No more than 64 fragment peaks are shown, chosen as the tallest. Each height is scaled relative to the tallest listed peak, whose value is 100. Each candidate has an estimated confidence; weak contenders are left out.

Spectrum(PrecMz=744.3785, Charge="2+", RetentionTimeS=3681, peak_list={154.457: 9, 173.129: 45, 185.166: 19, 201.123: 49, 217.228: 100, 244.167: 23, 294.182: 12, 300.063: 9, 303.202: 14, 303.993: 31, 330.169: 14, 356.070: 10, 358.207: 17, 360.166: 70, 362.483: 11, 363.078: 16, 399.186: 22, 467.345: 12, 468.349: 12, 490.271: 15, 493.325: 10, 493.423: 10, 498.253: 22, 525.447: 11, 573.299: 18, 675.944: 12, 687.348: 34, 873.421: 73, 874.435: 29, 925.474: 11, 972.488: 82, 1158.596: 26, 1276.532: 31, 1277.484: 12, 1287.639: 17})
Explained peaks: a(2) (173.129) | b(2) (201.123) | y(2) (244.167) | b(3) (330.169) | y(3) (358.207) | b(4)-H2O (399.186) | b(5)-H2O (498.253) | y(5) (573.299) | y(6) (687.348) | y(7) (873.421) | y(8) (972.488) | y(10) (1158.596) | y(11) (1287.639)
Potential peptides:
- SLESVVWNSQNPK, 0.99
Mass error: +0.6 ppm; Matched intensity: 49%; Bonds covered: 8 of 12; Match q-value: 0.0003; Protein: Ephrin-B1 (efnb1, Q90Z33); Position in protein: 28-40; Precursor neutral mass: 1486.742 Da

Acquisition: The material is from Danio rerio. Digestion of the proteins employed trypsin. Instrument = Q Exactive HF; fragmentation = HCD.